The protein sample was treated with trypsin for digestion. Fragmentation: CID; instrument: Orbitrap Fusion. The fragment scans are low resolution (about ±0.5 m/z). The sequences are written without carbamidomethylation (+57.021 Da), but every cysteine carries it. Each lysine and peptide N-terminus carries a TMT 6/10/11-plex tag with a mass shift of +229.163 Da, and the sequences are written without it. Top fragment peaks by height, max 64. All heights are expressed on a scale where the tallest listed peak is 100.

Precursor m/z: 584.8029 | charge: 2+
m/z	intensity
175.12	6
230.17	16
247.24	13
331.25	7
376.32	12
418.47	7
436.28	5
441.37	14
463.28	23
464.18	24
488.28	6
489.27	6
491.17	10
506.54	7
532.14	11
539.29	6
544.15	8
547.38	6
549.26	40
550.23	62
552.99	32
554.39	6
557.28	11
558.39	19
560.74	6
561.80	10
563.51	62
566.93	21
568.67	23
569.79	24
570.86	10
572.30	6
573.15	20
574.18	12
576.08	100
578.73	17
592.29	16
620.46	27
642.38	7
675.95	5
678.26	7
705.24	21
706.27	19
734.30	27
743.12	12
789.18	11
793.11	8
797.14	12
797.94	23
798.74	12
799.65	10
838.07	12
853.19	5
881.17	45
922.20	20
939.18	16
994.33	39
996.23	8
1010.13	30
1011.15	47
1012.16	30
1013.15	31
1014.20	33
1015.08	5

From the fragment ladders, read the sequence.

The precursor at m/z 584.8029, charge 2+, has a neutral mass of 1167.591 Da.

y series, read from the C-terminus, starting from water plus a proton (19.018):
y1 175.12: +156.10 = R
y? 549.26: +374.14 = an unresolved gap
y? 678.26: +129.00 = E
Last y -> MH+ (whole peptide): 490.34 = perhaps C(+57.02) + T, or F + N, or M(+15.99) + N, after taking off the terminal +229.16 (order unknown)

b ladder from the N-terminus, baseline proton = 1.007:
b1 331.25: +330.24 = T with the terminal +229.16
b2 491.17: +159.92 = C(+57.02)
b3 620.46: +129.29 = E
b4 734.30: +113.84 = N
b5 881.17: +146.87 = F
b6 994.33: +113.16 = L/I
From the last b ion to the whole peptide (MH+, less water): 156.26 = R

TCENFIR matches; calculated mass 1167.591 Da. The masses do not tell L from I, so that choice is not read from the ladders.

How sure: very strong
Identified fragments:
y1	175.12
b1	331.25
a2	463.28
b2	491.17
y4-NH3	532.14
y4	549.26
parent-H2O++	576.08
a3	592.29
b3	620.46
y5	678.26
b4	734.30
b5	881.17
b6	994.33